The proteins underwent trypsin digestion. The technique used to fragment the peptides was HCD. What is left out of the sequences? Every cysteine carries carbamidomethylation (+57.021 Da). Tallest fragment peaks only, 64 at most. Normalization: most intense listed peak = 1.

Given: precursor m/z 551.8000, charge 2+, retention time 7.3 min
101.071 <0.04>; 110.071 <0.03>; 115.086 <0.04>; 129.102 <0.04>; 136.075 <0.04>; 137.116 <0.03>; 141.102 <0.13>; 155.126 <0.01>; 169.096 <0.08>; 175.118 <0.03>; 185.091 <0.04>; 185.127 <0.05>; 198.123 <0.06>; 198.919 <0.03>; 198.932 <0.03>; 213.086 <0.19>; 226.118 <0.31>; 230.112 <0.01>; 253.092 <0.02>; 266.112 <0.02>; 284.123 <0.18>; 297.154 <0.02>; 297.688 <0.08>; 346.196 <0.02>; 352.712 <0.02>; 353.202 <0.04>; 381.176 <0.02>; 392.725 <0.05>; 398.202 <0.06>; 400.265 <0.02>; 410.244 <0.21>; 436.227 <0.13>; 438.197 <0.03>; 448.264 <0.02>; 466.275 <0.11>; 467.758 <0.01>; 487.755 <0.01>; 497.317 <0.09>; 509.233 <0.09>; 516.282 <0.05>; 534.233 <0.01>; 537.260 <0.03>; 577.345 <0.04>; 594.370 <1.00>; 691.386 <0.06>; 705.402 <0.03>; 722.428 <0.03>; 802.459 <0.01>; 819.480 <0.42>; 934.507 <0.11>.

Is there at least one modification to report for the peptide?
No reportable modification.

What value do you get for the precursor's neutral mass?
With 1.00728 as the proton mass, (m/z − 1.00728) × 2 = 1101.585 Da.

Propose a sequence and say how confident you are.
- APDPQPPPRK (confidence 99%)

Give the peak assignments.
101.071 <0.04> immonium Q; 110.071 <0.03> ?; 115.086 <0.04> ?; 129.102 <0.04> y1-H2O; 136.075 <0.04> ?; 137.116 <0.03> ?; 141.102 <0.13> a2; 155.126 <0.01> ?; 169.096 <0.08> b2; 175.118 <0.03> ?; 185.091 <0.04> internal-PD-CO; 185.127 <0.05> ?; 198.123 <0.06> internal-PQ-CO; 198.919 <0.03> ?; 198.932 <0.03> ?; 213.086 <0.19> internal-PD; 226.118 <0.31> internal-PQ; 230.112 <0.01> ?; 253.092 <0.02> ?; 266.112 <0.02> b3-H2O; 284.123 <0.18> b3; 297.154 <0.02> ?; 297.688 <0.08> y5 2+; 346.196 <0.02> ?; 352.712 <0.02> ?; 353.202 <0.04> y6-NH3 2+; 381.176 <0.02> b4; 392.725 <0.05> ?; 398.202 <0.06> ?; 400.265 <0.02> y3; 410.244 <0.21> y7 2+; 436.227 <0.13> ?; 438.197 <0.03> internal-PDPQ; 448.264 <0.02> internal-PPPR; 466.275 <0.11> ?; 467.758 <0.01> y8 2+; 487.755 <0.01> ?; 497.317 <0.09> y4; 509.233 <0.09> b5; 516.282 <0.05> y9 2+; 534.233 <0.01> ?; 537.260 <0.03> ?; 577.345 <0.04> y5-NH3; 594.370 <1.00> y5; 691.386 <0.06> ?; 705.402 <0.03> y6-NH3; 722.428 <0.03> y6; 802.459 <0.01> y7-NH3; 819.480 <0.42> y7; 934.507 <0.11> y8.

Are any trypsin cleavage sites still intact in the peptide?
missed=1; after R9.